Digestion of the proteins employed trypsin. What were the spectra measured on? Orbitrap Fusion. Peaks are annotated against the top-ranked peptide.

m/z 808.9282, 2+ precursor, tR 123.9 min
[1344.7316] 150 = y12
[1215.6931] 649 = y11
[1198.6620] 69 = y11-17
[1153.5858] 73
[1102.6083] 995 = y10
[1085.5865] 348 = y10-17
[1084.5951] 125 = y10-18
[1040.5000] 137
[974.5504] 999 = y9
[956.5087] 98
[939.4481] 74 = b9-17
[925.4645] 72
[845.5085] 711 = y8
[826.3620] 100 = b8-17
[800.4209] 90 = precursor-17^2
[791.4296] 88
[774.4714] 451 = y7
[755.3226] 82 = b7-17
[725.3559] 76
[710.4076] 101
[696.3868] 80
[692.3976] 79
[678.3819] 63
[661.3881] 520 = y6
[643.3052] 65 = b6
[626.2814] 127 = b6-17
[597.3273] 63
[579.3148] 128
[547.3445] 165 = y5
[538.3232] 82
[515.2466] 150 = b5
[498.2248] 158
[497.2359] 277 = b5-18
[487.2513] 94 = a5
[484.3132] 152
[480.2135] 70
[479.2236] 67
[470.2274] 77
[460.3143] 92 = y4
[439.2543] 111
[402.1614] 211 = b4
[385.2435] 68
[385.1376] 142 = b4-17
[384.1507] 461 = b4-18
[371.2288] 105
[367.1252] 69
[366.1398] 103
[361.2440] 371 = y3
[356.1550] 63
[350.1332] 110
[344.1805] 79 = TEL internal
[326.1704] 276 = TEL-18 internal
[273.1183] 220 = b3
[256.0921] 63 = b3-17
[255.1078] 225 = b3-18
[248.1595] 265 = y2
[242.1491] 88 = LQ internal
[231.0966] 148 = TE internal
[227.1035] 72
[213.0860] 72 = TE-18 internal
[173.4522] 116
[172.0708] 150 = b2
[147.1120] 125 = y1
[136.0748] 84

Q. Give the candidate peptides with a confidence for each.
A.
1. GNTELQEAINSVLTK | 0.99

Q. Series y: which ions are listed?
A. y1, y2, y3, y4, y5, y6, y7, y8, y9, y10, y11 and y12.

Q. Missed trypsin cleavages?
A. None present.

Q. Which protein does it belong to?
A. Transporter substrate-binding domain-containing protein (WMQ36_20200, A0ABV1DBZ4, Enterocloster hominis), residues 278 to 292.